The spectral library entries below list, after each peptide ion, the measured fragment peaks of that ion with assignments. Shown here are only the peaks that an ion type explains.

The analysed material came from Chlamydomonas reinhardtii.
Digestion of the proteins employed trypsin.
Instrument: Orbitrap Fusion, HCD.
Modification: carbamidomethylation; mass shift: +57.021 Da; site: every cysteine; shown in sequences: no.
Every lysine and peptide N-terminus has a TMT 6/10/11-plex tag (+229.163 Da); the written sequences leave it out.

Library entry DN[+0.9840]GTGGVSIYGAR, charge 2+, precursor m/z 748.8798
(136.08 49) "imm. Y"
(158.09 42) "y1-NH3"
(175.12 127) "y1"
(221.09 17) "int. YG"
(229.13 28) "y2-NH3"
(230.17 117) "whole tag"
(286.15 59) "y3-NH3"
(303.18 25) "y3"
(345.20 169) "b1"
(449.21 72) "y4-NH3"
(460.22 852) "b2"
(466.24 30) "y4"
(517.25 24) "b3"
(579.32 21) "y5"
(618.29 30) "b4"
(666.36 26) "y6"
(675.32 22) "b5"
(732.34 67) "b6"
(739.88 137) "prec-H2O(2+)"
(803.41 36) "a7"
(831.41 88) "b7"
(879.47 43) "y9"
(900.43 87) "b8-H2O"
(918.44 147) "b8"
(980.52 33) "y10"
(1013.51 34) "b9-H2O"
(1019.52 30) "y11-H2O"
(1020.52 33) "y11-NH3"
(1031.52 97) "b9"
(1037.54 999) "y11"
(1134.56 63) "y12-H2O"
(1152.57 231) "y12"
(1194.58 43) "b10"
(1251.60 34) "b11"
(1322.63 39) "b12"
Reliability: high, 99%

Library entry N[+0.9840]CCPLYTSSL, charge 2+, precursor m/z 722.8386
(132.10 73) "y1"
(133.04 22) "imm. C(cam)"
(136.08 401) "imm. Y"
(147.08 36) "int. SS-CO"
(161.09 22) "int. TS-CO"
(171.08 52) "int. TS-H2O"
(175.07 84) "int. SS"
(183.15 86) "int. PL-CO"
(189.09 26) "int. TS"
(201.12 82) "y2-H2O"
(211.14 28) "int. PL"
(219.13 206) "y2"
(230.17 90) "whole tag"
(237.12 39) "int. YT-CO"
(247.11 43) "int. YT-H2O"
(265.12 66) "int. YT"
(288.16 25) "y3-H2O"
(306.17 39) "y3"
(345.20 163) "b1"
(505.23 112) "b2"
(637.26 111) "a3"
(665.26 991) "b3"
(762.31 102) "b4"
(847.40 329) "a5"
(875.40 999) "b5"
(1010.47 150) "a6"
(1038.46 259) "b6"
(1111.51 25) "a7"
(1121.50 50) "b7-H2O"
(1139.50 58) "b7"
Reliability: high, 99%

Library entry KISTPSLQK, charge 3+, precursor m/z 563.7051
(185.09 54) "int. PS"
(230.17 445) "whole tag"
(294.22 214) "b1(2+)"
(350.76 207) "b2(2+)"
(376.28 465) "y1"
(394.28 575) "b3(2+)"
(401.26 402) "y5(2+)"
(435.80 127) "b4-H2O(2+)"
(444.80 999) "b4(2+)"
(487.31 105) "y2-NH3"
(504.34 585) "y2"
(536.84 485) "b6(2+)"
(557.70 440) "prec-H2O(3+)"
(587.43 119) "b1"
(593.39 236) "b7(2+)"
(617.42 292) "y3"
(657.42 224) "b8(2+)"
(700.51 68) "b2"
(704.45 350) "y4"
(787.55 120) "b3"
(801.51 914) "y5"
(870.59 50) "b4-H2O"
(888.60 239) "b4"
(902.56 126) "y6"
(989.58 136) "y7"
(1072.67 56) "b6"
(1102.68 60) "y8"
Reliability: fairly high, 90%

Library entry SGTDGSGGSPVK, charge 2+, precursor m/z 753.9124
(230.17 916) "whole tag"
(317.20 139) "b1"
(376.28 795) "y1"
(475.27 105) "b3"
(572.40 485) "y3"
(590.30 999) "b4"
(734.36 121) "b6"
(744.91 471) "prec-H2O(2+)"
(773.48 151) "y6"
(791.38 88) "b7"
(848.39 148) "b8"
(917.53 741) "y8"
(935.43 432) "b9"
(1032.56 144) "y9"
(1103.55 140) "a11"
(1131.55 362) "b11"
(1190.61 151) "y11"
Reliability: high, 99%

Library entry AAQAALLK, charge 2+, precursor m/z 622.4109
(230.17 976) "whole tag"
(273.21 185) "a1"
(301.21 508) "b1"
(372.24 375) "b2"
(376.28 999) "y1"
(489.36 446) "y2"
(500.30 473) "b3"
(571.34 420) "b4"
(602.45 266) "y3"
(613.90 249) "prec-NH3(2+)"
(642.38 506) "b5"
(673.48 463) "y4"
(744.52 441) "y5"
(755.46 596) "b6"
(868.55 320) "b7"
(872.57 314) "y6"
(943.62 451) "y7"
Reliability: high, 99%